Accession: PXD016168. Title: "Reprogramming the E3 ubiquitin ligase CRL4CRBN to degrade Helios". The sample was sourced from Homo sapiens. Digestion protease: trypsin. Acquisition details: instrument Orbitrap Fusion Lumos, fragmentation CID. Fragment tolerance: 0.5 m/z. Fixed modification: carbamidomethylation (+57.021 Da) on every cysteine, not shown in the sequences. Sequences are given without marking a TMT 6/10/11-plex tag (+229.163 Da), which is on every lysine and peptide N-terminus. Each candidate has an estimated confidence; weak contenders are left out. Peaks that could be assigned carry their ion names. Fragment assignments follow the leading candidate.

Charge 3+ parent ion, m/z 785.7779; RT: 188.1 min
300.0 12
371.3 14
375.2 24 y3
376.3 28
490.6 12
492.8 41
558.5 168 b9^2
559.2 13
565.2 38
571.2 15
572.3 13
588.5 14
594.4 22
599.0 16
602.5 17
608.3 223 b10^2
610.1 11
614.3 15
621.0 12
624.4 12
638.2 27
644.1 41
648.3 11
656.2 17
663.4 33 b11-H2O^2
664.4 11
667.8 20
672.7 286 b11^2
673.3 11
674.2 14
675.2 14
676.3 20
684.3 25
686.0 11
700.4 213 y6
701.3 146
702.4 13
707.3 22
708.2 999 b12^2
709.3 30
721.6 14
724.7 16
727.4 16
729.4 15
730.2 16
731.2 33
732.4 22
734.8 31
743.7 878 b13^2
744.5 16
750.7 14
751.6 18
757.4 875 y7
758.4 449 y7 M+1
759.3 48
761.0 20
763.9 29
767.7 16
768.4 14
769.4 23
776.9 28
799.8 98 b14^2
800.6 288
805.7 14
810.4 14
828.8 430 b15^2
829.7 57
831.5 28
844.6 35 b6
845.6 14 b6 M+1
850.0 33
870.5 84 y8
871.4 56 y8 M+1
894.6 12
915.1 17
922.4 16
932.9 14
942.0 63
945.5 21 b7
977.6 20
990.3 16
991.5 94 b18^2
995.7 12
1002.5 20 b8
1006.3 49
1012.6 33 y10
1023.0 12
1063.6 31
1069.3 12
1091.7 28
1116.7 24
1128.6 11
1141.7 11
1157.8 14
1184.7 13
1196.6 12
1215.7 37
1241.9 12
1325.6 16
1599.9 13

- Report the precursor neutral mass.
  The calculation (m/z − 1.00728) × 3 returns 2354.312 Da.

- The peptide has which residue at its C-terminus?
  Arginine, i.e. R.

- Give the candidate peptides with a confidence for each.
  AMEAVLTGLVEAALGPEVLSR
Confidence: near certain, 99%

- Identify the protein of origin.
  Telomere length regulation protein TEL2 homolog (TELO2, Q9Y4R8), residues 263 to 283.

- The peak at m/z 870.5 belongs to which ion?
  The peak at m/z 870.5 is the ion y8, which here means the last 8 residues (LGPEVLSR), charge 1+.

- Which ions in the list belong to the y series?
  y3, y6, y7, y8 and y10.

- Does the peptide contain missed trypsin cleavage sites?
  No, none.